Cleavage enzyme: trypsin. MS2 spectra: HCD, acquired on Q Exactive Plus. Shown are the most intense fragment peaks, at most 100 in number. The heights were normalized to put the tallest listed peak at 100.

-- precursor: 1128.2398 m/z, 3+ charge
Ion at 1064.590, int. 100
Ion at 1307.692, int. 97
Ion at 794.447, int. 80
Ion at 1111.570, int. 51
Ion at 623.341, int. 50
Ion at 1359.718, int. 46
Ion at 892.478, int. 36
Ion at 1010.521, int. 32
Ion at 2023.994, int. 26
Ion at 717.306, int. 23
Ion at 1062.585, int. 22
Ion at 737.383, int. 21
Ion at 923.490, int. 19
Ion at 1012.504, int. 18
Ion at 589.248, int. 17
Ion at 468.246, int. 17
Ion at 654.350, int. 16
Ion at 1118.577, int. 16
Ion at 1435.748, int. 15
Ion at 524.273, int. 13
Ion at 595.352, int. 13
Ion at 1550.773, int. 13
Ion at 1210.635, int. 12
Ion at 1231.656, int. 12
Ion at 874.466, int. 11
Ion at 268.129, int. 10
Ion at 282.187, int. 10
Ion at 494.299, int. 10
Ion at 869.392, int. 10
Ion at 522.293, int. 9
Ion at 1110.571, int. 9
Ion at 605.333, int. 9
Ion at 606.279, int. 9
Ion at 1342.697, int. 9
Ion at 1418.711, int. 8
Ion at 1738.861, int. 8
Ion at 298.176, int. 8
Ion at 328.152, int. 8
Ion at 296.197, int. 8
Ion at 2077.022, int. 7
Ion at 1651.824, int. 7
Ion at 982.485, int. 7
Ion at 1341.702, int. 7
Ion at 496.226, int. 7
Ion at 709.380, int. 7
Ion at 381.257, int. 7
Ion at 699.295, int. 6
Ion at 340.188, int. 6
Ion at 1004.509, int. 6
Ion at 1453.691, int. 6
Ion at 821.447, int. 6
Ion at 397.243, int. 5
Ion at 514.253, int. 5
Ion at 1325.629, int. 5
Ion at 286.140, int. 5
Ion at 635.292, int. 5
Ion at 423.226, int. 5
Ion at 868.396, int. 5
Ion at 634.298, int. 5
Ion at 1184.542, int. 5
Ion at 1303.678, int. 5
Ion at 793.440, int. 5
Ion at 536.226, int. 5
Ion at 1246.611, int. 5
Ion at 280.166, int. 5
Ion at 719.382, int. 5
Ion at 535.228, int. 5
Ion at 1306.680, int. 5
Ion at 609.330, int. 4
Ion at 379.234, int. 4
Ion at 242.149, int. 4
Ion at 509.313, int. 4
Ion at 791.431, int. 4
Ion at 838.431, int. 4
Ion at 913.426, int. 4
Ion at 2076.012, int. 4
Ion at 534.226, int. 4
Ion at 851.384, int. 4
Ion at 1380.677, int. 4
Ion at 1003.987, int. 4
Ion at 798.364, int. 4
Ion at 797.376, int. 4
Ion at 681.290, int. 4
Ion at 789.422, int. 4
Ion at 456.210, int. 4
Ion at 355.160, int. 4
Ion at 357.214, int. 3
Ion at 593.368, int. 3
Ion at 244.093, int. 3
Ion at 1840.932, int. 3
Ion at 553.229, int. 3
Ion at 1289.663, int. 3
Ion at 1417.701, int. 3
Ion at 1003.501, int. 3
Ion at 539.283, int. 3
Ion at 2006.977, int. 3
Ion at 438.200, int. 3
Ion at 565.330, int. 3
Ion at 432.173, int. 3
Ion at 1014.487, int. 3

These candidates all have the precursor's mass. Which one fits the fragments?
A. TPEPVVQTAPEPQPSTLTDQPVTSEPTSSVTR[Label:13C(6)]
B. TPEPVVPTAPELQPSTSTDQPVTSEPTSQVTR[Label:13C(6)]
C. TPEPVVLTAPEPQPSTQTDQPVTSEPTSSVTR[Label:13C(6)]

TPEPVVPTAPELQPSTSTDQPVTSEPTSQVTR[Label:13C(6)], listed as B.

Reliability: firm
Explained peaks: internal LQ at 242.149, internal DQ at 244.093, internal PST-H2O at 268.129, internal VPT-H2O at 280.166, y2 at 282.187, internal PST at 286.140, internal PVV at 296.197, internal VPT at 298.176, b3 at 328.152, internal PEL at 340.188, y3 at 381.257, internal VVPT at 397.243, internal PEPV at 423.226, internal STDQ at 432.173, internal PELQ at 468.246, internal PVVPT at 494.299, y4 at 509.313, internal PVTSE at 514.253, internal PEPVV at 522.293, b5 at 524.273, internal PSTSTD at 589.248, b6-H2O at 605.333, b6 at 623.341, y12++ at 654.350, y13-H2O++ at 709.380, y7 at 794.447, b8 at 821.447, b9-H2O at 874.466, b9 at 892.478, y8 at 923.490, y19-H2O++ at 1003.501, y19-NH3++ at 1003.987, y9 at 1010.521, y19++ at 1012.504, y10 at 1111.570, b11 at 1118.577, y11 at 1210.635, b12 at 1231.656, y12 at 1307.692, b13-H2O at 1341.702, b13-NH3 at 1342.697, b13 at 1359.718, y26++ at 1380.677, y13-NH3 at 1418.711, y13 at 1435.748, y14 at 1550.773, y15 at 1651.824, y16 at 1738.861, y19-NH3 at 2006.977, y19 at 2023.994, b20 at 2076.012, b20 isotope at 2077.022